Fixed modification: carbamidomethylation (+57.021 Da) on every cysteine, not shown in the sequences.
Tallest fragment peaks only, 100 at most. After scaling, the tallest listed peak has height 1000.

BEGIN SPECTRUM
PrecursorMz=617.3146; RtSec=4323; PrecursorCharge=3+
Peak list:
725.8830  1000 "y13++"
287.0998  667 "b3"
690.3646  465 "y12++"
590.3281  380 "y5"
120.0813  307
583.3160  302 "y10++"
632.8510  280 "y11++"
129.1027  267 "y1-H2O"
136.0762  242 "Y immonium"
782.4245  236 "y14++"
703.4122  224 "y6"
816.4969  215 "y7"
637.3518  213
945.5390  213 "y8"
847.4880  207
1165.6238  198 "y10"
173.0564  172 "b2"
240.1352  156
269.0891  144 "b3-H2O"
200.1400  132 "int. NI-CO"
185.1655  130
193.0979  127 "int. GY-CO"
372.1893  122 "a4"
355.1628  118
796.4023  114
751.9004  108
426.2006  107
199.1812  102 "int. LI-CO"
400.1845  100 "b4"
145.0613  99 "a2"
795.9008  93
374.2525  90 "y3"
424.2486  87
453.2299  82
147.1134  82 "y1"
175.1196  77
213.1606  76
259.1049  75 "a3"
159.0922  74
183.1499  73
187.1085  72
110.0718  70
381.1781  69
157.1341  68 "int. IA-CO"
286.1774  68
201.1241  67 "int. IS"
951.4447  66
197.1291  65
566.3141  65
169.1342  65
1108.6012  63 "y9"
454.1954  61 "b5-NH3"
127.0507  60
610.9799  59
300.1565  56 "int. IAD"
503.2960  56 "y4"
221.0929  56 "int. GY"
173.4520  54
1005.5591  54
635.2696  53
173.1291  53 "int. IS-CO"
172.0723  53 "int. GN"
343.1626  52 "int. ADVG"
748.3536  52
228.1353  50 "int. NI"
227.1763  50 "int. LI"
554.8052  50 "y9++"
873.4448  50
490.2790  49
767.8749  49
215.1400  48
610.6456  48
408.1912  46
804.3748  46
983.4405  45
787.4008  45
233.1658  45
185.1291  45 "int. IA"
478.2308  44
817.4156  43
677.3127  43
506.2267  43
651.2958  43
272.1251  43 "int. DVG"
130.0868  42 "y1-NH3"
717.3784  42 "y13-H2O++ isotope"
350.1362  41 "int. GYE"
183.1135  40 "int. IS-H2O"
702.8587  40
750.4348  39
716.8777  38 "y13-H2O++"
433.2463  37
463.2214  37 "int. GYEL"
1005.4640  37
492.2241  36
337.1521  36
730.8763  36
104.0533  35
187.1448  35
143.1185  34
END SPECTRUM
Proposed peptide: DGNIADVGYELISEARK
ID confidence: 99%
Chemical formula: C79H128N22O29 | Monoisotopic mass: 1848.9218 Da | Cleavages seen: 14 of 16 | Measured neutral mass: 1848.922 Da

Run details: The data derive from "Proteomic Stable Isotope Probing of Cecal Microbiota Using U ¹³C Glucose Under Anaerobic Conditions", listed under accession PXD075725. The sample: organism: mouse cecal microbiota; treatment: 100% U-13C glucose labelling; medium: deoxygenated M9 medium with 0.3 g/L sodium thioglycolate; setting: anaerobic incubation. Enzyme used for proteolysis: trypsin. Spectra were acquired by HCD fragmentation; the instrument was Orbitrap Fusion Lumos.